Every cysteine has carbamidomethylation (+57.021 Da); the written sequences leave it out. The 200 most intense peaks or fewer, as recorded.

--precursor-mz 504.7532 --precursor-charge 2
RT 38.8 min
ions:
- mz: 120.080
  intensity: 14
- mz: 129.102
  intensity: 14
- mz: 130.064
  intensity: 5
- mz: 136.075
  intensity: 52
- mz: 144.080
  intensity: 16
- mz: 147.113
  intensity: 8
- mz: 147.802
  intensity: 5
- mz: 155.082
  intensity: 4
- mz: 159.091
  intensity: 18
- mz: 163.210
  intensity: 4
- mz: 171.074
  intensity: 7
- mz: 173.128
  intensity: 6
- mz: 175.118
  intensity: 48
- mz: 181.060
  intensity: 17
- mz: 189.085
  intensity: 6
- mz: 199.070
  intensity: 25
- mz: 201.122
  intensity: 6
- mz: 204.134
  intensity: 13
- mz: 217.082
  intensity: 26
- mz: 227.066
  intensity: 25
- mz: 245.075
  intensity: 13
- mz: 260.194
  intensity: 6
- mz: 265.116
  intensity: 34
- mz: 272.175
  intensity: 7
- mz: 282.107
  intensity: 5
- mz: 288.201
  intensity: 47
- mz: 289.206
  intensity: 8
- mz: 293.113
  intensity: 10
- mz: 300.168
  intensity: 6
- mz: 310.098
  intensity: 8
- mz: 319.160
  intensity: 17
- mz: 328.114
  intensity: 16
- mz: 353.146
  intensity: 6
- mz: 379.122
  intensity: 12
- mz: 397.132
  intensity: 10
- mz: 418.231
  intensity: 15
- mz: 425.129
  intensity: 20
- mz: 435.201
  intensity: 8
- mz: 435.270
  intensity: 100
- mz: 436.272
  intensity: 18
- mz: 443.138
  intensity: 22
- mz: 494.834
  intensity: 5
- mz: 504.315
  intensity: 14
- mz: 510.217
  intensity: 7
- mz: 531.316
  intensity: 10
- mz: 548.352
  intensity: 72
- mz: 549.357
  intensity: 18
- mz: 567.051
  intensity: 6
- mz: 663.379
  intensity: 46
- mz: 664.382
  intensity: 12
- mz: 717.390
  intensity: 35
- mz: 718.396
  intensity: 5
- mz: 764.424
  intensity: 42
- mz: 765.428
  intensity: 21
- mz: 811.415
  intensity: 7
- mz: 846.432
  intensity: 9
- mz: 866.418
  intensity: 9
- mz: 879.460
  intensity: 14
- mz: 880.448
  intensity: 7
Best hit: EDTDLFLR
P(correct): 99%
Not ruled out: none found
Modifications: none; Monoisotopic mass: 1007.4924 Da; Precursor mass error: -0.5 ppm; Intensity explained: 54%; Backbone bonds with an ion: 7 of 7; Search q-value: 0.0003; Protein match: Bromo domain-containing protein (swsn-9, Q17581); Observed mass: 1007.492 Da
Peak annotations:
y1+ 175.12
y2+ 288.20
y3+ 435.27
y4+ 548.35
y5+ 663.38
y6+ 764.42
y7+ 879.46
b2+ 245.08
b2-H2O+ 227.07
b3-H2O+ 328.11
b4-H2O+ 443.14
a2+ 217.08
imm(F) 120.08
y2+ isotope 289.21
y3+ isotope 436.27
y4+ isotope 549.36
y5+ isotope 664.38
y6+ isotope 765.43

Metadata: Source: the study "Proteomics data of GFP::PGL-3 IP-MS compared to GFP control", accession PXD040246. Derived from Caenorhabditis elegans. Conditions of this sample: material: embryos; treatment: heat stress (26 °C); extract: GFP-Trap immunoprecipitation. enzyme=trypsin. Instrument = Orbitrap Exploris 480; fragmentation = HCD.